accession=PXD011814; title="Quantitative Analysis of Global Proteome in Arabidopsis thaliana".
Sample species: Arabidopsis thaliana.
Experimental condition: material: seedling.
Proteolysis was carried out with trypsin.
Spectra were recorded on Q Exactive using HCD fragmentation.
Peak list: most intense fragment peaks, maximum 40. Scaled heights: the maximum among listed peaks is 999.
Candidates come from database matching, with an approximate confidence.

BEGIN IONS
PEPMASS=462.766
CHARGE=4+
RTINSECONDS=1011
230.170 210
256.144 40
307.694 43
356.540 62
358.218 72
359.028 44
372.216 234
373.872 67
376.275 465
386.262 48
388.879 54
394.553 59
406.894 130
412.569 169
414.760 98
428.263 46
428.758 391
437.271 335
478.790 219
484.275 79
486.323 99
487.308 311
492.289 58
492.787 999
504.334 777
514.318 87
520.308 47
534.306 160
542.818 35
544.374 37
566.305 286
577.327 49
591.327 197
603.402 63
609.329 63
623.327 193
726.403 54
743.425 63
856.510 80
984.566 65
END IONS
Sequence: (+229.16)-RVEELQM(+15.99)NVQK(+229.16), 99%
Mods: a TMT 6/10/11-plex tag on the N-terminus, oxidation on M7 and a TMT 6/10/11-plex tag on K11
Explained intensity: 68%
Backbone bonds with an ion: 8 of 10
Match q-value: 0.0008
From protein: Small ribosomal subunit protein uS3c (rps3, P56798)
Neutral mass: 1847.035 Da
Peak labels: y1+ 376.275 | y2+ 504.334 | y3+ 603.402 | b3++ 307.694 | b4+ 743.425 | b4++ 372.216 | b5+ 856.510 | b5++ 428.758 | b6+ 984.566 | b6++ 492.787 | b7++ 566.305 | b8++ 623.327 | y2-H2O+ 486.323 | y2-NH3+ 487.308 | y8-NH3++ 609.329 | b4-NH3+ 726.403 | b6-NH3++ 484.275 | tag ion 230.170